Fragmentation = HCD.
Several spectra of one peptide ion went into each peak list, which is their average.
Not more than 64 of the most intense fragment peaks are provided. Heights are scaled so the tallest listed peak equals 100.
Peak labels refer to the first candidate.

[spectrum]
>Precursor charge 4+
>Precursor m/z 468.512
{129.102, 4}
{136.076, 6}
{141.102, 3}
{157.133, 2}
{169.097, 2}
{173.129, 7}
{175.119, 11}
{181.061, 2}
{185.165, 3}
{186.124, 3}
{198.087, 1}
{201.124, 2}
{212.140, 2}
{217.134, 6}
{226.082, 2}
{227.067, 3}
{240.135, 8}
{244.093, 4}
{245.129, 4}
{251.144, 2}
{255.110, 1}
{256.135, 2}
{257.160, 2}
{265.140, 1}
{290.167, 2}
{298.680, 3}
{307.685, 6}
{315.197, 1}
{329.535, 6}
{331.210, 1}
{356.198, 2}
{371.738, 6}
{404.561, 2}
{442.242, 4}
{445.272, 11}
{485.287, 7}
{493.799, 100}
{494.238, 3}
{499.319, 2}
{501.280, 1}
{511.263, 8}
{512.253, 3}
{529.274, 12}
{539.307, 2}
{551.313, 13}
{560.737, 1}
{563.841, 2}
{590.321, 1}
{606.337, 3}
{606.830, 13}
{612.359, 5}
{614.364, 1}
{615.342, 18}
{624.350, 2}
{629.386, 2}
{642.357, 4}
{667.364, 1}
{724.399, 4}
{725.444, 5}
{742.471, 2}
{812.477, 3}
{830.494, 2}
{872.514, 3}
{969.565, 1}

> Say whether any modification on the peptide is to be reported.
Yes. What should be reported: carbamidomethylation on the N-terminus.

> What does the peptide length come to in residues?
The peptide has 16 residues.

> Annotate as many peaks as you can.
| m/z | ion |
|---|---|
| 175.119 | y1 |
| 629.386 | y5 |
| 315.197 | y5++ |
| 742.471 | y6 |
| 371.738 | y6++ |
| 445.272 | y7++ |
| 493.799 | y8++ |
| 329.535 | y8+++ |
| 551.313 | y9++ |
| 615.342 | y10++ |
| 257.160 | b2 |
| 442.242 | b4 |
| 529.274 | b5 |
| 265.140 | b5++ |
| 642.357 | b6 |
| 612.359 | y5-NH3 |
| 725.444 | y6-NH3 |
| 872.514 | y7-NH3 |
| 969.565 | y8-NH3 |
| 485.287 | y8-NH3++ |
| 606.337 | y10-H2O++ |
| 606.830 | y10-NH3++ |
| 240.135 | b2-NH3 |
| 511.263 | b5-H2O |
| 256.135 | b5-H2O++ |
| 624.350 | b6-H2O |
| 501.280 | a5 |
| 614.364 | a6 |
| 173.129 | internal SL-CO |
| 186.124 | internal KG |
| 201.124 | internal SL |
| 217.134 | internal PF-CO |
| 244.093 | internal QD |
| 245.129 | internal PF |

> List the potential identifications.
[Carbamidomethyl]-AKGQSLQDPFLNALRR
Confidence: 0.95
Other contenders: AK[Carbamidomethyl]GQSLQDPFLNALRR (0.05)

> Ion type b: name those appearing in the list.
b2, b4, b5 and b6.

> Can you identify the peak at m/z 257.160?
m/z: 257.160 | Ion: b2 | Description: the first 2 residues (AK), charge 1+

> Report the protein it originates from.
RNA-binding protein Hfq (hfq, P0A6X3), residues 2 to 17.